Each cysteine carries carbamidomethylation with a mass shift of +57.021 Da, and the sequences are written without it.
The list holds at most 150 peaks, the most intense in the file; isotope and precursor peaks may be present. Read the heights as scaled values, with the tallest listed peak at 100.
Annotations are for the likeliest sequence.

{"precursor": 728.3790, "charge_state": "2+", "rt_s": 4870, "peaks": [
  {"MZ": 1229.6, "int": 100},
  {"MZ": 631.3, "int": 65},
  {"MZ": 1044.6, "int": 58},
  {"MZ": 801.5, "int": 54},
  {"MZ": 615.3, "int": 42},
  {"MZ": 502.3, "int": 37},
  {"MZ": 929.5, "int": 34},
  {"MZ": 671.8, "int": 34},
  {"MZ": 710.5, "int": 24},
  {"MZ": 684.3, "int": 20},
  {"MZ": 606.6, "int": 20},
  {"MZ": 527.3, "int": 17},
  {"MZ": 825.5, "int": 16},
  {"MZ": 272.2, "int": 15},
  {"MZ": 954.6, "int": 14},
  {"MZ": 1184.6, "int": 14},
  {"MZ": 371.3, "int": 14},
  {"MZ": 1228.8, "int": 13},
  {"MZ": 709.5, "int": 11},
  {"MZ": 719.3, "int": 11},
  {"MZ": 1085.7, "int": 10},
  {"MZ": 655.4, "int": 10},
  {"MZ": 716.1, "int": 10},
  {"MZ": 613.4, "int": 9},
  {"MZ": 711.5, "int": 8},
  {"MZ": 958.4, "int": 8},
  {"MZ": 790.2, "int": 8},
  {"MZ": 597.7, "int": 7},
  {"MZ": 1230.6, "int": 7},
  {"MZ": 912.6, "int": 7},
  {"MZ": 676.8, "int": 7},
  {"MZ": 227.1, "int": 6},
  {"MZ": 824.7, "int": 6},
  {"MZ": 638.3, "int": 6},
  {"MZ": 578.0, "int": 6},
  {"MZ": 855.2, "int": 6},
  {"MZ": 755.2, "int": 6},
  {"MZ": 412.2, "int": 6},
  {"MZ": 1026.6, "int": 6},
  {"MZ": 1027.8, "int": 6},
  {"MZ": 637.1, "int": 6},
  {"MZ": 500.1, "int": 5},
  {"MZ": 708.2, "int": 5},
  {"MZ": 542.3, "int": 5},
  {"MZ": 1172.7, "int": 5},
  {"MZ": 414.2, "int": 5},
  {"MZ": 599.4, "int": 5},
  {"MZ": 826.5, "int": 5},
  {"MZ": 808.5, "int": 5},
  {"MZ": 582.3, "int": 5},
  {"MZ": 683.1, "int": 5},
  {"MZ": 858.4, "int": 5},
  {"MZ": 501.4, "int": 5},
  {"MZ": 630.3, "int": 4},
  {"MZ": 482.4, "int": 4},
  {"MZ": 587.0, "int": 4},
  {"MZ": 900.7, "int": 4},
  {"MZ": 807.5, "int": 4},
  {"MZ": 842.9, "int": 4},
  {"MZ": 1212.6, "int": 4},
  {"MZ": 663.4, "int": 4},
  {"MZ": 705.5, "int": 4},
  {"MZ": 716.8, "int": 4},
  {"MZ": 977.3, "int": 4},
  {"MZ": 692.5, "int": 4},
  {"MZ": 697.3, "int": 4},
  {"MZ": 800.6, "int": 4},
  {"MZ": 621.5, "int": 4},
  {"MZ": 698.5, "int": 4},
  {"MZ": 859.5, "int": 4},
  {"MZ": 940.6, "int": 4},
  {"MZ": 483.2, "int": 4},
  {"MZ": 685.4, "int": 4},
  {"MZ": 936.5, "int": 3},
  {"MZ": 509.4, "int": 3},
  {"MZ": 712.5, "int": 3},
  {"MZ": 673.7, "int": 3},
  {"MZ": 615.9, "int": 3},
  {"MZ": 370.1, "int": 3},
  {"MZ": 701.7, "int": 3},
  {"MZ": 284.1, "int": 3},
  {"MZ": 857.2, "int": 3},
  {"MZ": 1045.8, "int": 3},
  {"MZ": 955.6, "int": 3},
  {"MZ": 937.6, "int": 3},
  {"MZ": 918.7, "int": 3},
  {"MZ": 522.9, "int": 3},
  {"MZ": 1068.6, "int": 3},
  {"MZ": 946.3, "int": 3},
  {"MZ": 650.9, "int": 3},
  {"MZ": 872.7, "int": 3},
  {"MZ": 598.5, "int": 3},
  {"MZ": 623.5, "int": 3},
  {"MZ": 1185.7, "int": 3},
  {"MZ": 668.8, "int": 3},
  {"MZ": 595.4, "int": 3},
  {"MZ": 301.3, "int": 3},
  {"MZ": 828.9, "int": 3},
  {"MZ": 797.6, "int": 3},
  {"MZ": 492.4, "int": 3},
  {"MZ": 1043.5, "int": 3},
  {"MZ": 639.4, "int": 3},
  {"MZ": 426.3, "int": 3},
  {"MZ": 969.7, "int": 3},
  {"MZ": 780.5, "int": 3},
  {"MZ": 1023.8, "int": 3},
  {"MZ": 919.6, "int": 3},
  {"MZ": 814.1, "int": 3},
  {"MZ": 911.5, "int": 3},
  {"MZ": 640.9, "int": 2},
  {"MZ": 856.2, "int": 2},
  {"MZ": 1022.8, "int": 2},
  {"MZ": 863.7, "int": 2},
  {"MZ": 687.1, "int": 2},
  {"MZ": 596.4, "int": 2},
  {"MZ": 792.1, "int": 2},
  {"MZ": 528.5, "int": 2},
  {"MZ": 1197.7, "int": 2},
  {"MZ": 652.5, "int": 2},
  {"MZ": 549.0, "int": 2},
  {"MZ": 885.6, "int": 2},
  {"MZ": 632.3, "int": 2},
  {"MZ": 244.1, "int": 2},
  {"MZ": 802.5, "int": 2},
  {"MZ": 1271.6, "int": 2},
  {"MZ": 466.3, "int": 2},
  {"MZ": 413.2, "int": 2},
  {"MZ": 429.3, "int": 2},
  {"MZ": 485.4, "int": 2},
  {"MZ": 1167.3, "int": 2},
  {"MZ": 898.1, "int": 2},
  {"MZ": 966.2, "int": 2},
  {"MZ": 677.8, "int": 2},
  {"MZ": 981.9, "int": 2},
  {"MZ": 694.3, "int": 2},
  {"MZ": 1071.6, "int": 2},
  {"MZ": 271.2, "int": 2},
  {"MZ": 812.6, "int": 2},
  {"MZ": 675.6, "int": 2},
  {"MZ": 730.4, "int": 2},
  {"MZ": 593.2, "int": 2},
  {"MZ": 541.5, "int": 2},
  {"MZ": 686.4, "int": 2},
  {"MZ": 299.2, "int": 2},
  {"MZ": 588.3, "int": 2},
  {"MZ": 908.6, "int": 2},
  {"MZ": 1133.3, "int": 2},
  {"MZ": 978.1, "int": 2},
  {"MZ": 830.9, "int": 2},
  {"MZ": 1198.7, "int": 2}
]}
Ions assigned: 272.2 is y2 +SR(+10.01); 371.3 is y3 +V; 502.3 is y4 +M; 631.3 is y5 +E; 730.4 is y6 +V; 801.5 is y7 +A; 929.5 is y8 +Q; 1044.6 is y9 +D; 1172.7 is y10 +Q; 1229.6 is y11 +G; 615.3 is y11 2+; 671.8 is y12 2+ +I; 227.1 is b2 +II; 412.2 is b4 +GQ; 527.3 is b5 +D; 655.4 is b6 +Q; 825.5 is b8 +AV; 954.6 is b9 +E; 1085.7 is b10 +M; 1184.6 is b11 +V; 1271.6 is b12 +S; 613.4 is y5-H2O; 911.5 is y8-H2O; 1212.6 is y11-NH3; 606.6 is y11-H2O 2+; 509.4 is b5-H2O; 638.3 is b6-NH3; 709.5 is b7-NH3; 807.5 is b8-H2O; 808.5 is b8-NH3; 936.5 is b9-H2O; 1068.6 is b10-NH3; 719.3 is p-H2O 2+; 528.5 is b5 13C; 632.3 is y5 13C; 639.4 is b6-NH3 13C; 802.5 is y7 13C; 826.5 is b8 13C; 955.6 is b9 13C; 1045.8 is y9 13C; 1185.7 is b11 13C; 1230.6 is y11 13C
Peptide call: IIGQDQAVEMVSR(+10.01)
ID confidence: very high, 99%
Also possible: none
Molecular formula: C54[13C]6H104N14[15N]4O21S
Mass error: +0.5 ppm
Protein: ATP-dependent Clp protease ATP-binding subunit ClpL (clpL, Q99R88)
Location: 422-434
Order taken from the database: none

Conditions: The sample was sourced from Staphylococcus aureus subsp. aureus str. Newman. Enzyme used for proteolysis: trypsin. These are CID spectra. The fragment scans are low resolution (about ±0.5 m/z).